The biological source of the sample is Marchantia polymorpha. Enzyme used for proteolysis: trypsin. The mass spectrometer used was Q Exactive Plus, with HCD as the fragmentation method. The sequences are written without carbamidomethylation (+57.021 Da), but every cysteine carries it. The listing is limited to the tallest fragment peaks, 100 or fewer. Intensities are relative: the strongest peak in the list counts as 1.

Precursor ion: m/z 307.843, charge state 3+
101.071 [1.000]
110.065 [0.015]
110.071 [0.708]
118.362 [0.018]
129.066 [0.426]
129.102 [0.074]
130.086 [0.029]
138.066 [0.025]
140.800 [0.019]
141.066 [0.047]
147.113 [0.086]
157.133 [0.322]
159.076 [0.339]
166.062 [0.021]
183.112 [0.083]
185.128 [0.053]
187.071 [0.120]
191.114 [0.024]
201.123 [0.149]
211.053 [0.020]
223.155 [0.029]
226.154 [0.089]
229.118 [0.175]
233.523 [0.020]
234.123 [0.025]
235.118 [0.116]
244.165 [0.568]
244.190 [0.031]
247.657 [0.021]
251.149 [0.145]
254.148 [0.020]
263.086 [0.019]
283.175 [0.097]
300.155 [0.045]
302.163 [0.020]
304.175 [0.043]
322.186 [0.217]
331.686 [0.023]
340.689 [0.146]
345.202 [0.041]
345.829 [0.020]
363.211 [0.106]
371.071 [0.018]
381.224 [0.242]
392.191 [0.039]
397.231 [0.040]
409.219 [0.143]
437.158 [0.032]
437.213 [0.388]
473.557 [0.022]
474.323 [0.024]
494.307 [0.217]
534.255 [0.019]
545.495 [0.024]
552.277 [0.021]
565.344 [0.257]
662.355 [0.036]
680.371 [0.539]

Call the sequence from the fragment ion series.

The neutral mass calculated from the precursor m/z 307.843 and charge 3+ is 920.507 Da.

y ions, from the C-terminus, starting at water plus a proton (19.018):
y1 147.113: +128.095 = K
y2 244.165: +97.052 = P
y3 381.224: +137.059 = H
y4 494.307: +113.083 = L/I
y5 565.344: +71.037 = A
y6 680.371: +115.027 = D
Taking the last y ion from MH+ leaves 241.14 = a mass that would fit L/I + Q

Putting the steps together: {241.14}DALHPK. This is not a full sequence. L stands for leucine or isoleucine, which have the same mass.

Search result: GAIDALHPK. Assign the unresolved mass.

- GAI: calculated 241.143, observed 241.14
Calculated mass 920.508 Da; observed 920.507 Da.

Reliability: 99%
Peak annotations:
101.071,a2
110.071,immonium H
129.066,b2
129.102,y1-H2O
130.086,y1-NH3
147.113,y1
157.133,int(AI-CO)
159.076,int(DA-CO)
185.128,int(AI)
187.071,int(DA)
191.114,y3(2+)
201.123,int(ID-CO)
223.155,int(LH-CO)
226.154,y2-H2O
229.118,int(ID)
235.118,int(HP)
244.165,y2
247.657,y4(2+)
251.149,int(LH)
283.175,y5(2+)
300.155,int(AID)
302.163,prec-NH3(3+)
322.186,int(ALH)
331.686,y6-H2O(2+)
340.689,y6(2+)
363.211,y3-H2O
381.224,y3
397.231,y7(2+)
437.213,int(DALH)
494.307,y4
565.344,y5
662.355,y6-H2O
680.371,y6